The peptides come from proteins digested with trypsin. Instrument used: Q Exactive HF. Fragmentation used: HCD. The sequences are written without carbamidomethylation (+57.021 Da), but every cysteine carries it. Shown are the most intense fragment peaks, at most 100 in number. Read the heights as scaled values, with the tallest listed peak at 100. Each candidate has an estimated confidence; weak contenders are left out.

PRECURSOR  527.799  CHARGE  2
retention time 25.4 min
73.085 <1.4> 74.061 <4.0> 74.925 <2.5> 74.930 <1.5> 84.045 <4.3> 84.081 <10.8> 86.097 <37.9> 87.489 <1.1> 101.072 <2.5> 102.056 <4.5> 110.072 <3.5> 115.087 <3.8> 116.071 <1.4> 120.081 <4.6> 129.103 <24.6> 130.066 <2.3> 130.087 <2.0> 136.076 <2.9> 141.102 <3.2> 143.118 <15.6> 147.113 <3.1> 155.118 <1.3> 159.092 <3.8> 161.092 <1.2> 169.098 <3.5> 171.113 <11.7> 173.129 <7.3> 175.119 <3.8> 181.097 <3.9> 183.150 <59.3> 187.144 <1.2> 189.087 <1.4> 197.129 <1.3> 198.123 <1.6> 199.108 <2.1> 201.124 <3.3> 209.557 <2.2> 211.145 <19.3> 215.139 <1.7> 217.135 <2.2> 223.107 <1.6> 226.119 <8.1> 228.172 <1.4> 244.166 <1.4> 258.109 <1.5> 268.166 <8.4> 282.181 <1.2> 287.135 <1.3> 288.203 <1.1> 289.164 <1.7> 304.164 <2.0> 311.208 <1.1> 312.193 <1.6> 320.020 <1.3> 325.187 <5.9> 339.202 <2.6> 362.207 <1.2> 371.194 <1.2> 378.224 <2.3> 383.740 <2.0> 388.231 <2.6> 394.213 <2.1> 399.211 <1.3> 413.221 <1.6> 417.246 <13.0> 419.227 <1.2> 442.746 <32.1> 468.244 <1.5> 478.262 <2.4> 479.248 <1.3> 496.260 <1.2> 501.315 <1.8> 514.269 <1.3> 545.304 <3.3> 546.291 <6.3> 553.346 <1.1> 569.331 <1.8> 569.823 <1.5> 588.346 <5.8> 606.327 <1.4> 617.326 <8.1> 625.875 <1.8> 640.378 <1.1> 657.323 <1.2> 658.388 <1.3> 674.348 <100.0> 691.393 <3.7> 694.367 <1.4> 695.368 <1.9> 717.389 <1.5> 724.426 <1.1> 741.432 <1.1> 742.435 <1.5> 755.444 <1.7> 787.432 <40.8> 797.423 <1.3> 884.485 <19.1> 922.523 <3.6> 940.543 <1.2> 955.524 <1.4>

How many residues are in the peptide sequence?
Residue count: 10.

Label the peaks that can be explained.
- 84.045: imm(E-H2O)
- 86.097: imm(L/I)
- 102.056: imm(E)
- 141.102: int. AP-CO
- 143.118: a2+
- 169.098: int. AP
- 171.113: b2+
- 183.150: int. PL-CO
- 211.145: int. PL
- 258.109: int. GAE
- 268.166: b3+
- 282.181: int. APL
- 287.135: y2-NH3+
- 304.164: y2+
- 339.202: int. APLG
- 371.194: int. LGAE
- 417.246: y3+
- 442.746: y8++
- 468.244: int. PLGAE
- 478.262: y9++
- 546.291: y4+
- 617.326: y5+
- 657.323: y6-NH3+
- 674.348: y6+
- 787.432: y7+
- 884.485: y8+
- 955.524: y9+

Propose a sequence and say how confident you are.
- VAPLGAELRE: 99%

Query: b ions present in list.
b2 and b3.